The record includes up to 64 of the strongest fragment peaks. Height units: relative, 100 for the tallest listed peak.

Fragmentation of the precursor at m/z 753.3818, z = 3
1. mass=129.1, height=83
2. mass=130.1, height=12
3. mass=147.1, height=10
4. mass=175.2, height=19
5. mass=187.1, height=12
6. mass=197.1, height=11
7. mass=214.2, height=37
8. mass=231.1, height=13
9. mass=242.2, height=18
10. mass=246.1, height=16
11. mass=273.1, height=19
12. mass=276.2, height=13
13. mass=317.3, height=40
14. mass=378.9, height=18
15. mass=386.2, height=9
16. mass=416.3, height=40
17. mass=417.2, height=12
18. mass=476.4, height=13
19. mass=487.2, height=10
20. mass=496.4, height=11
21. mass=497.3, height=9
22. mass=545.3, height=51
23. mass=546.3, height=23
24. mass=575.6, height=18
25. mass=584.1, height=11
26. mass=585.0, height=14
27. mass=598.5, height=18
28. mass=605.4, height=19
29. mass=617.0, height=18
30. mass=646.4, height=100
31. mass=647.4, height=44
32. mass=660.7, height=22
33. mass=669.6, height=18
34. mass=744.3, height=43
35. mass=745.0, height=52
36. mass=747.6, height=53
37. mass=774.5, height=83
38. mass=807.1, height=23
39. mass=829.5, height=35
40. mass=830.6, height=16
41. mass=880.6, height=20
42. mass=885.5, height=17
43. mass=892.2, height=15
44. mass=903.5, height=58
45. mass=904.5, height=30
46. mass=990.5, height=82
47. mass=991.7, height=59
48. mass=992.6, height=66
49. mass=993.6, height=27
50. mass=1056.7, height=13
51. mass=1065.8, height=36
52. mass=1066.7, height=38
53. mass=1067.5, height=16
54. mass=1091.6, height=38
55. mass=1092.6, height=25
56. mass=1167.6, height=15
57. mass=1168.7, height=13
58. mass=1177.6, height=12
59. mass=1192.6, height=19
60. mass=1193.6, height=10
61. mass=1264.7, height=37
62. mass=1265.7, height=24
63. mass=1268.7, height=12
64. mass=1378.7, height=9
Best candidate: KFSLKEFGETTSEQTEVAAR
Confidence: firm
Theoretical neutral mass: 2257.1226 Da
Precursor mass error: +0.4 ppm
Observed mass: 2257.124 Da
Labelled peaks:
175.2: y(1)
246.1: y(2)
276.2: b(2)
317.3: y(3)
416.3: y(4)
417.2: y(4) M+1
476.4: b(4)
545.3: y(5)
575.6: b(10)-H2O++
646.4: y(6)
647.4: y(6) M+1
669.6: b(12)-H2O++
747.6: parent-H2O+++
774.5: y(7)
807.1: b(14)++
880.6: b(7)
885.5: y(8)-H2O
892.2: y(16)++
903.5: y(8)
904.5: y(8) M+1
990.5: y(9)
991.7: y(9) M+1
1056.7: y(19)-H2O++
1065.8: y(19)++
1066.7: b(9)
1067.5: b(9) M+1
1091.6: y(10)
1092.6: y(10) M+1
1167.6: b(10)
1168.7: b(10) M+1
1192.6: y(11)
1193.6: y(11) M+1
1268.7: b(11)
1378.7: y(13)

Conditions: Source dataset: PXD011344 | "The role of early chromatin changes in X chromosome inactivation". Sample species: Mus musculus. Sample details: strain: TX1072 female embryonic stem cell line or derived clone; material: embryonic stem cell nuclear extract; extract: anti-FLAG immunoprecipitation, on-bead digest. The enzyme used for digestion was trypsin. Fragmentation by HCD; spectra measured on Orbitrap Fusion. Fragments were measured at unit resolution, so match them within 0.5 m/z.